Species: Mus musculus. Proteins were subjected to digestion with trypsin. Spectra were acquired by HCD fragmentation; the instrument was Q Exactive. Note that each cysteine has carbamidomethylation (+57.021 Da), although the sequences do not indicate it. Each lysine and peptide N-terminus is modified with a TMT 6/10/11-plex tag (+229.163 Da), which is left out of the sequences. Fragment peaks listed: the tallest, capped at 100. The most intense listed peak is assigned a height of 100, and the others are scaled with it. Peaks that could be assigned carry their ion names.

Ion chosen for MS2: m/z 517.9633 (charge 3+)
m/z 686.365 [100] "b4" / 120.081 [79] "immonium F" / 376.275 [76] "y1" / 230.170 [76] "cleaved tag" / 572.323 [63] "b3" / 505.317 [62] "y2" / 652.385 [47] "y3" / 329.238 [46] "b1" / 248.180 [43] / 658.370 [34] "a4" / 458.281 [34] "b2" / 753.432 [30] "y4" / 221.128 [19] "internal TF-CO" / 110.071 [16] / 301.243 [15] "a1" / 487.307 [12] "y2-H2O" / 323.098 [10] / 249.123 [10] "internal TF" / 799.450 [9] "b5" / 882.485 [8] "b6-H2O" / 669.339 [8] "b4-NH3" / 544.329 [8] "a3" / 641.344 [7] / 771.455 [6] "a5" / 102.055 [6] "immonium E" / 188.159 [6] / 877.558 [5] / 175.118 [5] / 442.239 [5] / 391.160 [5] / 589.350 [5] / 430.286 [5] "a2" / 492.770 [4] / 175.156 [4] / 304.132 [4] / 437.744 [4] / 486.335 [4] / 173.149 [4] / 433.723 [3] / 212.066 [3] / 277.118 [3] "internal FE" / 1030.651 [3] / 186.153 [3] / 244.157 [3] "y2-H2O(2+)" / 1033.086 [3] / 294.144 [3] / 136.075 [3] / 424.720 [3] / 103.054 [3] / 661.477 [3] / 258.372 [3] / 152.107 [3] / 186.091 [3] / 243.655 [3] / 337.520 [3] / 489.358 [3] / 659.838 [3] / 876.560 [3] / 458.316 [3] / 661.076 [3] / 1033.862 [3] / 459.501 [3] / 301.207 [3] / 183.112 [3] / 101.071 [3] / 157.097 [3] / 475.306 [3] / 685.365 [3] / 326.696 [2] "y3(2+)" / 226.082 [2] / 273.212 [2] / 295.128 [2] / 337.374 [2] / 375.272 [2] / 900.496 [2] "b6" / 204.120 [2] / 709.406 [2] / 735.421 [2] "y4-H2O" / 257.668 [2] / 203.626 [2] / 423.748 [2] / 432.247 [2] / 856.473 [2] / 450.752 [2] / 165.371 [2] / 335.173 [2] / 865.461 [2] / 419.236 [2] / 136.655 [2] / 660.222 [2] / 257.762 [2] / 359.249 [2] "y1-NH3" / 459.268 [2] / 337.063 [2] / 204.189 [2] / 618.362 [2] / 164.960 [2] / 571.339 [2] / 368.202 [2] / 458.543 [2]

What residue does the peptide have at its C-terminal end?
Lysine, i.e. K.

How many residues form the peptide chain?
Number of residues: 9.

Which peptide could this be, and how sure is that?
1. VENNLTFEK, almost certain, 99%

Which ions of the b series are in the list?
b1, b2, b3, b4, b5 and b6.